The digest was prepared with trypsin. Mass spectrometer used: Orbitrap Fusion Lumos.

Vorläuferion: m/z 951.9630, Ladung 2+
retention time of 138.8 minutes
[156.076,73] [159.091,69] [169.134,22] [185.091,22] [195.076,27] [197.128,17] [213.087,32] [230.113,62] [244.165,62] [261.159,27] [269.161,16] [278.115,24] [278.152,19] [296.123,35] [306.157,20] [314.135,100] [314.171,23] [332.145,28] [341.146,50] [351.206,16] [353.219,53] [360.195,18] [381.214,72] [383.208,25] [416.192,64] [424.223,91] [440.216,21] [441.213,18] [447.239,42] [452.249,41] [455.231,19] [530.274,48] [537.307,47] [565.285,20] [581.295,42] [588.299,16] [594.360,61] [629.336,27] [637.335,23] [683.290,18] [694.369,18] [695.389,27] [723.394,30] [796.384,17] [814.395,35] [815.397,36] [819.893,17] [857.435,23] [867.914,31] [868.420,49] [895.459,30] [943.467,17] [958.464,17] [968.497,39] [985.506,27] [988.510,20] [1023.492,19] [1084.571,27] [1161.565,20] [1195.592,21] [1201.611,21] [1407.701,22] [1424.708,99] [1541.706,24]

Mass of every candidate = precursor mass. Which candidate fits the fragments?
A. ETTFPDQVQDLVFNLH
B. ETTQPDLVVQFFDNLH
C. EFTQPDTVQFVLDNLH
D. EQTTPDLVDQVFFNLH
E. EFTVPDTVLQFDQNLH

ETTFPDQVQDLVFNLH (A). Compare the matched b and y ions: 10 for A, 4 for B, 6 for C, 4 for D and 3 for E.

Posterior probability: 0.99
Peak annotations: {"y1 +H": 156.076, "y2 +L": 269.161, "y3 +N": 383.208, "y4 +F": 530.274, "y5 +V": 629.336, "y7 +DL": 857.435, "y8 +Q": 985.506, "y9 +V": 1084.571, "y12 +PDQ": 1424.708, "b3 +ETT": 332.145, "y8-NH3": 968.497, "y10-NH3": 1195.592, "y12-NH3": 1407.701, "b2-H2O": 213.087, "b3-H2O": 314.135, "precursor-NH3^2": 943.467, "internal PDQ": 341.146}